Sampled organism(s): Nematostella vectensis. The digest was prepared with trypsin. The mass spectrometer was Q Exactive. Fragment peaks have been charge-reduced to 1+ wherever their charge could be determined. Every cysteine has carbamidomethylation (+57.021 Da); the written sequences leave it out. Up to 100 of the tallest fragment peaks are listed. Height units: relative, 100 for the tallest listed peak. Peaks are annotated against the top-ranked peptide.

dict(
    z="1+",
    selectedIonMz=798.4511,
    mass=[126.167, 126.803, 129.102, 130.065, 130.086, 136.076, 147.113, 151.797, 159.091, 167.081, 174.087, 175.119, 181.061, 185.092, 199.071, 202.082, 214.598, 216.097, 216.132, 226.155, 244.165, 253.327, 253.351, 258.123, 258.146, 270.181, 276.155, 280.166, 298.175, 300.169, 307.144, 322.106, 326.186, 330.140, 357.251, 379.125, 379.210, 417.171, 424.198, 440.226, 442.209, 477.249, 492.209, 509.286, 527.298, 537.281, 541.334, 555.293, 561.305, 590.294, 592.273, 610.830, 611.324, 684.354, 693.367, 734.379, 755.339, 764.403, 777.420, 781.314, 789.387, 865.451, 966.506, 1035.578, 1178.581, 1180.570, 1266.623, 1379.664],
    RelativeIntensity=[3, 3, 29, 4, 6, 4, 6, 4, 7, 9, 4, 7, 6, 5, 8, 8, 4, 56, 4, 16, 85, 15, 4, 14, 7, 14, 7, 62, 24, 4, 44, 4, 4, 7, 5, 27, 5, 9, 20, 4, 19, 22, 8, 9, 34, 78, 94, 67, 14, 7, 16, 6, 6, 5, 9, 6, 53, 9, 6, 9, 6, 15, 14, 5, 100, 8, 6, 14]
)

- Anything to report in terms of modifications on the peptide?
  Nope.

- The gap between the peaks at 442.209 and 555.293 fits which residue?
  The spacing comes out at 113.084. That corresponds to leucine or isoleucine (L/I), residue mass 113.084.

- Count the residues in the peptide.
  7 residues.

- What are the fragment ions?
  [(147.113, "y1"), (244.165, "y2"), (357.251, "y3"), (541.334, "y5"), (258.123, "b2"), (442.209, "b4"), (555.293, "b5"), (129.102, "y1-H2O"), (226.155, "y2-H2O"), (424.198, "b4-H2O"), (537.281, "b5-H2O"), (527.298, "a5"), (280.166, "int PSI-H2O"), (298.175, "int PSI"), (159.091, "Imm-W")]

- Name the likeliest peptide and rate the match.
  - WAPSIPK - fairly high

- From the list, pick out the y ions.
  y1, y2, y3 and y5.

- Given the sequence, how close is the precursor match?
  Taking 798.4509 as the calculated m/z, the error equals +0.3 ppm.

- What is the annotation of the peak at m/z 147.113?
  The m/z 147.113 peak is y1, meaning the last residue (K), charge 1+.

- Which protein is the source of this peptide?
  Malate dehydrogenase, cytoplasmic (NEMVEDRAFT_v1g185681, A7S4V3), residues 143 to 149.